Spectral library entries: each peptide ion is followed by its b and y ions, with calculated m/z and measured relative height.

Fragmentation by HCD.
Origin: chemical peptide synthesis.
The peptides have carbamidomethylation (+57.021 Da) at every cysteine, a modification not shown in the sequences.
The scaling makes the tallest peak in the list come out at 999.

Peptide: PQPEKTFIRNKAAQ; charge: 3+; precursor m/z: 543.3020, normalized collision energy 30
```
[701.89, 999] [y12^2+]
[226.12, 360] [b2]
[147.08, 80] [y1]
[588.85, 60] [y10^2+]
[218.11, 30] [y2]
[653.37, 30] [y11^2+]
[741.41, 30] [b13^2+]
[1048.59, 30] [y9]
[947.54, 20] [y8]
[524.80, 10] [y9^2+]
[687.39, 10] [y6]
[705.90, 10] [b12^2+]
[800.47, 10] [y7]
```

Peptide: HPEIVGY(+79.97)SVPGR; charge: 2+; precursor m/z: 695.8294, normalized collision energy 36
```
[235.12, 999] [b2]
[329.19, 909] [y3]
[914.41, 679] [y8]
[815.34, 669] [y7]
[1027.50, 639] [y9]
[1253.59, 480] [y11]
[175.12, 320] [y1]
[1156.54, 280] [y10]
[515.29, 100] [y5]
[627.30, 90] [y11^2+]
[758.32, 90] [y6]
[364.16, 80] [b3]
[428.26, 80] [y4]
[477.25, 70] [b4]
[232.14, 60] [y2]
[576.31, 40] [b5]
[457.71, 20] [y8^2+]
[963.40, 20] [b8]
[1062.47, 10] [b9]
```

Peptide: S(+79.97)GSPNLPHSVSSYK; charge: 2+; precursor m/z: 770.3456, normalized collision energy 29
```
[614.82, 999] [y11^2+]
[904.45, 809] [y8]
[1228.63, 120] [y11]
[484.24, 100] [y4]
[670.34, 100] [y6]
[1017.54, 90] [y9]
[636.24, 80] [b6]
[147.11, 70] [y1]
[658.34, 70] [y12^2+]
[686.85, 70] [y13^2+]
[312.06, 50] [b3]
[807.40, 50] [y7]
[310.18, 40] [y2]
[1131.58, 40] [y10]
[397.21, 30] [y3]
[523.15, 30] [b5]
[583.31, 30] [y5]
[509.27, 20] [y9^2+]
[566.29, 20] [y10^2+]
[870.35, 20] [b8]
[1056.45, 20] [b10]
[225.03, 10] [b2]
[452.73, 10] [y8^2+]
[1143.48, 10] [b11]
[1393.58, 10] [b13]
```

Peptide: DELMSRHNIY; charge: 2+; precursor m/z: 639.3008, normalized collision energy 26
```
[492.22, 999] [b8^2+]
[548.76, 719] [b9^2+]
[517.27, 270] [y8^2+]
[245.08, 250] [b2]
[920.44, 250] [y7]
[182.08, 230] [y1]
[789.40, 230] [y6]
[869.39, 160] [b7]
[581.79, 150] [y9^2+]
[1096.52, 130] [b9]
[358.16, 120] [b3]
[983.44, 120] [b8]
[1033.52, 110] [y8]
[435.20, 90] [b7^2+]
[295.17, 70] [y2]
[732.33, 70] [b6]
[460.72, 60] [y7^2+]
[702.37, 60] [y5]
[546.27, 30] [y4]
```

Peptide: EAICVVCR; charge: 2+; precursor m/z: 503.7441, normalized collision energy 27
```
[693.32, 999] [y5]
[434.22, 519] [y3]
[533.29, 509] [y4]
[201.09, 270] [b2]
[403.70, 240] [y6^2+]
[347.16, 220] [y5^2+]
[806.40, 210] [y6]
[335.15, 190] [y2]
[175.12, 70] [y1]
[314.17, 50] [b3]
[877.44, 10] [y7]
```

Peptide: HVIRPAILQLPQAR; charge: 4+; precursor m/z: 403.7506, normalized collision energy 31
```
[471.27, 999] [y4]
[450.79, 440] [b8^2+]
[394.25, 390] [b7^2+]
[514.82, 310] [b9^2+]
[236.14, 240] [y4^2+]
[374.21, 200] [y3]
[900.58, 190] [b8]
[787.49, 180] [b7]
[237.13, 140] [b2]
[175.12, 130] [y1]
[246.16, 80] [y2]
[337.71, 50] [b6^2+]
[584.35, 50] [y5]
[674.41, 40] [b6]
[1028.64, 40] [b9]
[506.32, 30] [b4]
```

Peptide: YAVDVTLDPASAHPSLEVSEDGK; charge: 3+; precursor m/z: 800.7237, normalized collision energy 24
```
[926.95, 999] [y18^2+]
[762.37, 567] [y15^2+]
[1034.00, 567] [y20^2+]
[235.11, 486] [b2]
[762.87, 405] [b15^2+]
[876.43, 324] [y8]
[819.88, 310] [y16^2+]
[449.20, 297] [b4]
[1083.53, 297] [y21^2+]
[976.48, 230] [y19^2+]
[976.98, 230] [b19^2+]
[877.43, 162] [b8]
[548.27, 122] [b5]
[1060.52, 122] [y10]
[334.18, 108] [b3]
[204.13, 67] [y2]
[649.32, 40] [b6]
[1119.05, 40] [y22^2+]
[1523.73, 40] [y15]
[1524.73, 40] [b15]
[530.76, 27] [y10^2+]
[1197.57, 27] [y11]
[1340.65, 27] [b13]
[147.11, 13] [y1]
[319.16, 13] [y3]
[535.24, 13] [y5]
[599.29, 13] [y11^2+]
[634.30, 13] [y6]
[678.33, 13] [y13^2+]
[1355.64, 13] [y13]
```

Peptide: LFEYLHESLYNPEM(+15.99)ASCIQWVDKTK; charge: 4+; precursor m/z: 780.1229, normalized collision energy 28
```
[854.91, 999] [y14^2+]
[570.27, 380] [y14^3+]
[261.16, 310] [b2]
[776.43, 260] [y6]
[1132.57, 260] [b9]
[911.93, 240] [y15^2+]
[1019.48, 220] [b8]
[953.11, 190] [y23^3+]
[932.45, 180] [b7]
[1295.63, 180] [b10]
[590.35, 150] [y5]
[1409.67, 150] [b11]
[491.28, 140] [y4]
[806.38, 140] [y13^2+]
[376.26, 130] [y3]
[741.86, 130] [y12^2+]
[1002.13, 120] [y24^3+]
[147.11, 100] [y1]
[1264.64, 100] [y10]
[390.20, 90] [b3]
[818.39, 90] [b13^2+]
[1177.60, 90] [y9]
[248.16, 80] [y2]
[1335.67, 80] [y11]
[632.82, 70] [y10^2+]
[668.34, 70] [y11^2+]
[818.05, 70] [y20^3+]
[1093.52, 70] [y18^2+]
[803.41, 60] [b6]
[855.74, 60] [y21^3+]
[993.46, 60] [y16^2+]
[510.25, 50] [b8^2+]
[553.27, 50] [b4]
[666.35, 40] [b5]
```

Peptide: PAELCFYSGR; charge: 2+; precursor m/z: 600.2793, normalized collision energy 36
```
[789.33, 999] [y6]
[1102.50, 919] [y9]
[169.10, 829] [b2]
[298.14, 829] [b3]
[1031.46, 809] [y8]
[902.42, 729] [y7]
[629.30, 559] [y5]
[482.24, 280] [y4]
[319.17, 160] [y3]
[175.12, 150] [y1]
[411.22, 130] [b4]
[232.14, 60] [y2]
[571.25, 10] [b5]
```

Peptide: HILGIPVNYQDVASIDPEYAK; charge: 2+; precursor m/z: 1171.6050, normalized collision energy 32
```
[607.31, 999] [y5]
[534.34, 729] [b5]
[251.15, 709] [b2]
[421.26, 619] [b4]
[1808.87, 300] [y16]
[381.21, 190] [y3]
[722.34, 180] [y6]
[364.23, 150] [b3]
[993.49, 130] [y9]
[922.45, 120] [y8]
[218.15, 90] [y2]
[1092.56, 90] [y10]
[1735.90, 80] [b16]
[147.11, 70] [y1]
[835.42, 60] [y7]
[1349.72, 60] [b12]
[730.46, 50] [b7]
[904.94, 50] [y16^2+]
[1207.58, 50] [y11]
[1335.64, 50] [y12]
[844.50, 40] [b8]
[1250.65, 40] [b11]
[1420.76, 40] [b13]
[1612.75, 40] [y14]
[1007.57, 30] [b9]
[1135.63, 30] [b10]
[1620.87, 30] [b15]
[510.26, 20] [y4]
[1507.79, 20] [b14]
[1711.82, 20] [y15]
```

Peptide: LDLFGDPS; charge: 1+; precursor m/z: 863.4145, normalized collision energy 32
```
[203.10, 999] [y2]
[342.20, 699] [b3]
[229.12, 500] [b2]
[661.32, 140] [b6]
[318.13, 120] [y3]
[522.22, 70] [y5]
[489.27, 60] [b4]
[546.29, 60] [b5]
[375.15, 30] [y4]
[635.30, 20] [y6]
```

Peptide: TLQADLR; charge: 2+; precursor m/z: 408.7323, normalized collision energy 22
```
[602.33, 999] [y5]
[215.14, 420] [b2]
[474.27, 270] [y4]
[288.20, 240] [y2]
[301.67, 160] [y5^2+]
[358.21, 90] [y6^2+]
[403.23, 60] [y3]
[343.20, 50] [b3]
[175.12, 30] [y1]
[715.41, 20] [y6]
[529.26, 10] [b5]
```

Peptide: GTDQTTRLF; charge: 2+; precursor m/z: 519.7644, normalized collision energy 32
```
[637.37, 999] [y5]
[536.32, 519] [y4]
[880.45, 500] [y7]
[765.43, 390] [y6]
[166.09, 220] [y1]
[159.08, 210] [b2]
[435.27, 150] [y3]
[760.36, 150] [b7]
[279.17, 100] [y2]
[873.44, 70] [b8]
[274.10, 50] [b3]
[380.68, 30] [b7^2+]
[402.16, 20] [b4]
[503.21, 20] [b5]
[383.22, 10] [y6^2+]
```

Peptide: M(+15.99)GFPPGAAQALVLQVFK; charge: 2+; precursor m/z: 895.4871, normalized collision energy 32
```
[719.92, 999] [y14^2+]
[352.13, 400] [b3]
[1438.84, 370] [y14]
[205.06, 200] [b2]
[1341.79, 130] [y13]
[671.40, 120] [y13^2+]
[294.18, 70] [y2]
[634.39, 50] [y5]
[1116.68, 50] [y10]
[1244.74, 50] [y12]
[917.58, 40] [y8]
[147.11, 30] [y1]
[393.25, 30] [y3]
[733.46, 30] [y6]
[846.54, 30] [y7]
[1045.64, 30] [y9]
[521.31, 20] [y4]
[449.19, 10] [b4]
[1187.71, 10] [y11]
```